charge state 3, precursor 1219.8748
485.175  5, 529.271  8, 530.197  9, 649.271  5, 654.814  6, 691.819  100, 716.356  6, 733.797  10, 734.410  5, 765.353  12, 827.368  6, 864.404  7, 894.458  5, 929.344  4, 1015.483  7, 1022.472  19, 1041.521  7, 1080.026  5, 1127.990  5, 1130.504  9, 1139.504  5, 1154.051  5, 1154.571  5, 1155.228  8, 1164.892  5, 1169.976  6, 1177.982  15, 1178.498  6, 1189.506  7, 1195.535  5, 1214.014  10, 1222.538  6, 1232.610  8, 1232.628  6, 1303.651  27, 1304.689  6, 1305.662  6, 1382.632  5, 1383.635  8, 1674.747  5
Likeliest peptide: APELPSGSGPEPLAPS[Phospho]PVS[Phospho]PTFPPSSPSDWPQER (0.60)
Ion assignments:
485.175  5 unassigned, 529.271  8 y4, 530.197  9 unassigned, 649.271  5 unassigned, 654.814  6 unassigned, 691.819  100 y12²⁺, 716.356  6 unassigned, 733.797  10 unassigned, 734.410  5 unassigned, 765.353  12 y13²⁺, 827.368  6 unassigned, 864.404  7 y15²⁺, 894.458  5 unassigned, 929.344  4 unassigned, 1015.483  7 unassigned, 1022.472  19 b11, 1041.521  7 unassigned, 1080.026  5 unassigned, 1127.990  5 unassigned, 1130.504  9 unassigned, 1139.504  5 unassigned, 1154.051  5 unassigned, 1154.571  5 unassigned, 1155.228  8 unassigned, 1164.892  5 unassigned, 1169.976  6 unassigned, 1177.982  15 y20²⁺, 1178.498  6 unassigned, 1189.506  7 unassigned, 1195.535  5 unassigned, 1214.014  10 unassigned, 1222.538  6 unassigned, 1232.610  8 b13, 1232.628  6 unassigned, 1303.651  27 b14, 1304.689  6 unassigned, 1305.662  6 unassigned, 1382.632  5 y12, 1383.635  8 y12 M+1, 1674.747  5 unassigned

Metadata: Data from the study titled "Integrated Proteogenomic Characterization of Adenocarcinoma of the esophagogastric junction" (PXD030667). The biological source of the sample is Homo sapiens. The enzyme used for digestion was trypsin. Note that the instrument was autoflex.